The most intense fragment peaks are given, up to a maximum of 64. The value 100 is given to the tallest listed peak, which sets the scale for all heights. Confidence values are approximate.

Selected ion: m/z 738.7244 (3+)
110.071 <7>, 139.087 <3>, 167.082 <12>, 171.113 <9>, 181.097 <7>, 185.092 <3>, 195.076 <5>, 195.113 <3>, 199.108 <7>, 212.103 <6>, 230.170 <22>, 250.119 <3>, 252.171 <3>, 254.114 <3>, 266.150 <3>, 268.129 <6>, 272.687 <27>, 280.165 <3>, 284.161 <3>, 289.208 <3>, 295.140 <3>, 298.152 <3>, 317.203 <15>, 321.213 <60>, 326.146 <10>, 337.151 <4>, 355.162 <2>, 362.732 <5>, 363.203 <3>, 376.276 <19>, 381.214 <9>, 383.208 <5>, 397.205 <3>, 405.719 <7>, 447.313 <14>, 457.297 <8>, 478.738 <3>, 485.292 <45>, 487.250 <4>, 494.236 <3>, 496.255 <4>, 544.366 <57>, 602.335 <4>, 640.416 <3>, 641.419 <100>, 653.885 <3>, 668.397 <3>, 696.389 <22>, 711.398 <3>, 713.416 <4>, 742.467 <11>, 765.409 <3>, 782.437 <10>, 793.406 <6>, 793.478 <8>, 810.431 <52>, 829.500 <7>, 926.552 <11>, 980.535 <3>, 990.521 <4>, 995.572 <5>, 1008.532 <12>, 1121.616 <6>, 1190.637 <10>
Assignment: (tmt)-SPAPNNPTLS(ph)PSTPPAK(tmt) - 99%
Chemical formula: C89[13C]8H159N22[15N]2O32P; Monoisotopic mass: 2213.1499 Da; Precursor error: +0.7 ppm; Cleavages seen: 13 of 16; Organism: Rattus norvegicus; Precursor neutral mass: 2213.151 Da; Residues the ladder does not order: P2-A3, P4-N5, P7-T8
Assigned peaks: int(PS-H2O) (167.082), int(PT-CO) (171.113), int(PT-H2O) (181.097), int(PS) (185.092), int(PP) (195.113), int(PT) (199.108), int(PN) (212.103), whole tag (230.170), int(PAP) (266.150), y3²⁺ (272.687), a1 (289.208), b1 (317.203), y4²⁺ (321.213), int(PNN) (326.146), y5-H2O²⁺ (362.732), y1 (376.276), y2 (447.313), a3 (457.297), b3 (485.292), int(PAPNN) (494.236), y3 (544.366), y4 (641.419), y11-H3PO4²⁺ (653.885), a5 (668.397), b5 (696.389), y5 (742.467), a6 (782.437), b6-NH3 (793.406), b6 (810.431), y6 (829.500), y7 (926.552), a8 (980.535), b8-H2O (990.521), y8-H3PO4 (995.572), b8 (1008.532), b9 (1121.616), b10-H3PO4 (1190.637)

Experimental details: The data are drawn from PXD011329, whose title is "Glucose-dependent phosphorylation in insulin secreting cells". Sample species: Rattus norvegicus. Experimental condition: strain: INS-1E; material: cell lysate; medium: Krebs-Ringer bicarbonate HEPES buffer; extract: TiO2 phosphopeptide-enriched; multiplexed conditions: high glucose 16.7 mM and low glucose 2.5 mM at 5, 30 and 60 min. Peptides were generated by digestion with trypsin. Recorded on LTQ Orbitrap Elite.